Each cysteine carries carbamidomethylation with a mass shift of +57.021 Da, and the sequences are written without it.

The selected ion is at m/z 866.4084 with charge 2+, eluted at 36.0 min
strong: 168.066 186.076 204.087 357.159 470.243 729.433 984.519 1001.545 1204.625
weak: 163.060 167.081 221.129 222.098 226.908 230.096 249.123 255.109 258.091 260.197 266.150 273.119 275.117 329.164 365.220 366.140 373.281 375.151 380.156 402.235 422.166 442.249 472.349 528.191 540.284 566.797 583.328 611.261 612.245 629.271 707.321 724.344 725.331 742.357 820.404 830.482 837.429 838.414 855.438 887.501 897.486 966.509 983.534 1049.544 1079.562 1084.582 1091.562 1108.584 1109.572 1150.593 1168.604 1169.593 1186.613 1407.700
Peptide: N[Glycan:HexNAc2Hex2]GTPCVLLK (0.90)
Elemental formula: C71H122N14O33S
Theoretical neutral mass: 1730.8019 Da
Bonds covered: 7 of 8
From protein: Na+/K+ ATPase beta subunit (A4LAB0)
Ions assigned: 168.066 ox HexNAc-2H2O; 186.076 ox HexNAc-H2O; 204.087 ox HexNAc; 230.096 PC-CO internal; 255.109 b3-H2O; 258.091 PC internal; 260.197 y2; 273.119 b3; 357.159 PCV internal; 365.220 y6^2+; 366.140 ox HexHexNAc; 373.281 y3; 470.243 PCVL internal; 472.349 y4; 528.191 ox Hex2HexNAc; 583.328 PCVLL internal; 611.261 b6-H2O; 612.245 b6-NH3; 629.271 b6; 724.344 b7-H2O; 725.331 b7-NH3; 729.433 y6; 742.357 b7; 830.482 y7; 837.429 b8-H2O; 838.414 b8-NH3; 855.438 b8; 887.501 y8; 1001.545 Y0; 1204.625 Y1; 1407.700 Y2

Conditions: Derived from Doryteuthis pealeii. The study examines how extensive ADAR-mediated RNA editing in the squid Doryteuthis pealeii diversifies its proteome. Recoded peptides were measured by quantitative proteomics, together with acetylation, ADP-ribosylation and ubiquitin enrichments and matching abundance runs, to assess effects on protein stability, localization, modifications and activity. Peptides were generated by digestion with trypsin. MS2 spectra: HCD, acquired on Orbitrap Exploris 480.